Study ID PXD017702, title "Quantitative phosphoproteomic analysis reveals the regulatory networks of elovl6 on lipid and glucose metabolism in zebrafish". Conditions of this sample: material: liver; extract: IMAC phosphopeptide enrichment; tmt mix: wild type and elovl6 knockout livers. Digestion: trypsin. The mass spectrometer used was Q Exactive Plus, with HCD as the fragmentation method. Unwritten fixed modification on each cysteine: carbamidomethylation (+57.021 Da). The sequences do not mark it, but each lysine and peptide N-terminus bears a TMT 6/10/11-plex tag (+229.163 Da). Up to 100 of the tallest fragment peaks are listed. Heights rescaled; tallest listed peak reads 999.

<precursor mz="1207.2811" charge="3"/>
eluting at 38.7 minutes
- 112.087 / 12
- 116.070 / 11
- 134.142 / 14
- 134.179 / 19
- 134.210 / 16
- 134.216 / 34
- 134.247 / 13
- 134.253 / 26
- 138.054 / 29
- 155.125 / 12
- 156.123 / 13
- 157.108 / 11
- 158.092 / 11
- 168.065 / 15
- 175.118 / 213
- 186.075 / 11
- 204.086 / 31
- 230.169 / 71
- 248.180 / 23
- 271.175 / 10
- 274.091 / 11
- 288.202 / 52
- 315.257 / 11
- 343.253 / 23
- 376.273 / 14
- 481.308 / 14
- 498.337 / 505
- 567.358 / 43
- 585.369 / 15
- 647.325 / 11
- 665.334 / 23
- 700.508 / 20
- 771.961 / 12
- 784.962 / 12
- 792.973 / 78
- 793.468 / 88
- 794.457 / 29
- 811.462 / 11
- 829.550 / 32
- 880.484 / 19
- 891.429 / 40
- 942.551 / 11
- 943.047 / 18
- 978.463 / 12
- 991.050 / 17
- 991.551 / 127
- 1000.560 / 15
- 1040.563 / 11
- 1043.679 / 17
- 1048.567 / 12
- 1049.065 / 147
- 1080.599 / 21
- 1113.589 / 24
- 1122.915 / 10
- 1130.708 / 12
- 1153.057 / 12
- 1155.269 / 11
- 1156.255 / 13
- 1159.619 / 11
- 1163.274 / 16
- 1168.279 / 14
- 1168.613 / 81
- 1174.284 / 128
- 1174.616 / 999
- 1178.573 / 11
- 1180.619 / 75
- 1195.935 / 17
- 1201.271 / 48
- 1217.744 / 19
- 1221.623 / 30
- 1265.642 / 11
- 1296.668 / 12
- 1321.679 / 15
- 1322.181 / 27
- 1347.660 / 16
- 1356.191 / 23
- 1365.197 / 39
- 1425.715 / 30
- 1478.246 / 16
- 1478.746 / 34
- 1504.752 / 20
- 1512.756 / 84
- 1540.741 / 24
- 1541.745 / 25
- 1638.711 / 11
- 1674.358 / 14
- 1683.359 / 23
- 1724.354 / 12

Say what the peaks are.
* 175.118 = y1+ +R
* 288.202 = y2+ +L
* 498.337 = y4+ +PL
* 665.334 = y5+ +S(+79.97)
* 891.429 = y7+ +PE
* 978.463 = y8+ +S
* 1178.573 = y10+ +SL
* 1638.711 = y14+
* 343.253 = b1+ +L
* 700.508 = b2+ +K
* 829.550 = b3+ +E
* 1043.679 = b5+ +TL
* 1130.708 = b6+ +S
* 1217.744 = b7+ +S
* 792.973 = b11++
* 991.551 = b15++
* 1049.065 = b16++ +D
* 1113.589 = b17++ +E
* 1221.623 = b19++ +SE
* 1321.679 = b21++ +SL
* 1365.197 = b22++ +S
* 1478.246 = b24++ +PE
* 157.108 = y1-H2O+
* 158.092 = y1-NH3+
* 271.175 = y2-NH3+
* 481.308 = y4-NH3+
* 567.358 = y5-H3PO4+
* 647.325 = y5-H2O+
* 880.484 = y8-H3PO4+
* 1080.599 = y10-H3PO4+
* 1296.668 = y12-H3PO4+
* 1425.715 = y13-H3PO4+
* 1540.741 = y14-H3PO4+
* 1153.057 = y22-H3PO4++
* 1356.191 = b22-H2O++
* 1512.756 = b25-H3PO4++
* 1674.358 = b28-H3PO4++
* 315.257 = a1+
* 1174.616 = p-H3PO4+++
* 1201.271 = p-H2O+++
* 112.087 = imm(R-NH3)
* 230.169 = intact tag
* 793.468 = b11++ 13C
* 1322.181 = b21++ 13C
* 1478.746 = b24++ 13C
* 1541.745 = y14-H3PO4+ 13C

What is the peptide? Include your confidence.
LKETLSSPGGRPQGDDESESLSPES(+79.97)PLLR
P(correct): 98%